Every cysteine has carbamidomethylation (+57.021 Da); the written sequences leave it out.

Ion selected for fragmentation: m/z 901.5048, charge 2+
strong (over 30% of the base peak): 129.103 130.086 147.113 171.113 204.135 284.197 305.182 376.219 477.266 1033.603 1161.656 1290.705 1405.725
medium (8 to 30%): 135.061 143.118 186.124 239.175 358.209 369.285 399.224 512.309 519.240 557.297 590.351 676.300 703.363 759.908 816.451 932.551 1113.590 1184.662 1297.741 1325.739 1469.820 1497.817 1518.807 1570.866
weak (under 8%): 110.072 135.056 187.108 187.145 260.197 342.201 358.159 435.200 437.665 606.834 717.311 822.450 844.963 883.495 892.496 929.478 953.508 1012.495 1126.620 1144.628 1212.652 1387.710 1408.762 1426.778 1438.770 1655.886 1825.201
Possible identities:
  LGLLDEQTSRVLTATGK (secure, 99%)
Chemical formula: C77H136N22O27 | Precursor error: +0.3 ppm | Backbone bonds with an ion: 15 of 16 | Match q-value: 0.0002 | Organism: Mus musculus | Stretches of unproven order: S9-R10
Assignments: 284.197 b3 | 305.182 y3 | 204.135 y2 | 129.103 y1-18 | 147.113 y1 | 1405.725 y13 | 376.219 y4 | 130.086 y1-17 | 477.266 y5 | 171.113 b2 | 1033.603 y10 | 1161.656 y11 | 1290.705 y12 | 186.124 y2-18 | 1518.807 y14 | 1497.817 b14 | 358.209 y4-18 | 1297.741 a12 | 143.118 a2 | 932.551 y9 | 590.351 y6 | 399.224 GLLD internal | 1113.590 b10 | 1184.662 a11 | 759.908 y14^2 | 1325.739 b12 | 512.309 b5 | 703.363 y13^2 | 816.451 y15^2 | 557.297 b10^2 | 1655.886 b16 | 892.496 p-18^2 | 606.834 b11^2 | 1212.652 b11 | 1144.628 y11-17 | 1426.778 b13 | 358.159 LDE internal | 1387.710 y13-18 | 342.201 LLD internal | 187.108 y2-17 | 1408.762 b13-18 | 844.963 y16^2

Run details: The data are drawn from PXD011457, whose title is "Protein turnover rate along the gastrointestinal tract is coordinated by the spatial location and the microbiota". organism=Mus musculus. Experimental condition: fraction: SAX fraction pH 11. Peptides were generated by digestion with trypsin. Fragment ions were generated by HCD.